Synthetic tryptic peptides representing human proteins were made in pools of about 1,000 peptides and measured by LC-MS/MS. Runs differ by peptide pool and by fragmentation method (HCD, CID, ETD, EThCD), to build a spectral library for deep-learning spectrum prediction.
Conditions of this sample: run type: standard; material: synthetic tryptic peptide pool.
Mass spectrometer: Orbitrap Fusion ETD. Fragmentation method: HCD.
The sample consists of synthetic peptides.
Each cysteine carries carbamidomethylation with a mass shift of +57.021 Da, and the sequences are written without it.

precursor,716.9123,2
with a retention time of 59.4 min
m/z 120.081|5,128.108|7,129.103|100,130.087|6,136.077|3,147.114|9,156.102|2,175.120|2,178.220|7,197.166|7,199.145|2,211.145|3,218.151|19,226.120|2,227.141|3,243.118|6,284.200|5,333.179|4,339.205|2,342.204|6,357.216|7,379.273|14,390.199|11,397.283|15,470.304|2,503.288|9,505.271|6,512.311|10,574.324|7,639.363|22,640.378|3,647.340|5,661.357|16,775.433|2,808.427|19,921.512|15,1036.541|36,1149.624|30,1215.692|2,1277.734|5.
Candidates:
1) (ac)-IKLDLFSALGDAK (very likely)
Mass error: +8.9 ppm; Explained intensity: 87%; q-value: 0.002; Neutral mass: 1431.810 Da; Residues the ladder does not order: none
Assigned peaks: 147.114: y1+, 218.151: y2+, 333.179: y3+, 390.199: y4+, 503.288: y5+, 574.324: y6+, 661.357: y7+, 808.427: y8+, 921.512: y9+, 1036.541: y10+, 1149.624: y11+, 1277.734: y12+, 639.363: y12++, 156.102: b1+, 284.200: b2+, 397.283: b3+, 512.311: b4+, 129.103: y1-H2O+, 130.087: y1-NH3+, 379.273: b3-H2O+, 128.108: a1+, 342.204: internal-LDL, 357.216: internal-KLD, 470.304: internal-KLDL, 120.081: immonium F